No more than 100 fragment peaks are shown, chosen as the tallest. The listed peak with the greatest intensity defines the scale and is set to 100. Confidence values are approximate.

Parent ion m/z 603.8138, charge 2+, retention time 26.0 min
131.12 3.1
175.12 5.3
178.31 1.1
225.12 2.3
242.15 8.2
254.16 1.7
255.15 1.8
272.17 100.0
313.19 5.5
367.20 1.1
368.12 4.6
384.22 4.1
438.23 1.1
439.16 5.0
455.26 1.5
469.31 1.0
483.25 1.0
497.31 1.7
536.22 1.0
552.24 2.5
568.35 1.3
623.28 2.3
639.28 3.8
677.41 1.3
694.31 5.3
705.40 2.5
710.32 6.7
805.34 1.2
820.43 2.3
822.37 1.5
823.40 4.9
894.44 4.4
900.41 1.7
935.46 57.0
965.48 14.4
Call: LQAALAHDDPR (firm)
Formula: C51H83N17O17
Theoretical neutral mass: 1205.6153 Da
Mass error: -1.9 ppm
Share of listed intensity explained: 92%
Protein: BY PROTMAP: gi|647401714|emb|CDR48069.1| RHTO0S16e00606g1_1 [Rhodosporidium toruloides] (FGENESH: predicted gene_9.131, A0A0K3CGU6)
Order taken from the database: L1-Q2
Matched peaks:
175.12  y1
272.17  y2
639.28  y5
710.32  y6
823.40  y7
894.44  y8
965.48  y9
483.25  y9 2+
242.15  b2
313.19  b3
384.22  b4
497.31  b5
568.35  b6
705.40  b7
820.43  b8
935.46  b9
254.16  y2-H2O
255.15  y2-NH3
225.12  b2-NH3
367.20  b4-NH3
469.31  a5
677.41  a7
368.12  int(HDD)
439.16  int(AHDD)

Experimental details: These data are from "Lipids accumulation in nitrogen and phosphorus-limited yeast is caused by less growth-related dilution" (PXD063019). The study's record names Yarrowia lipolytica and Rhodotorula toruloides. The sample: strain: IFO0880; material: cells; method: label-free data-dependent acquisition, Orbitrap Fusion Lumos. The protein sample was treated with trypsin for digestion. These are HCD spectra.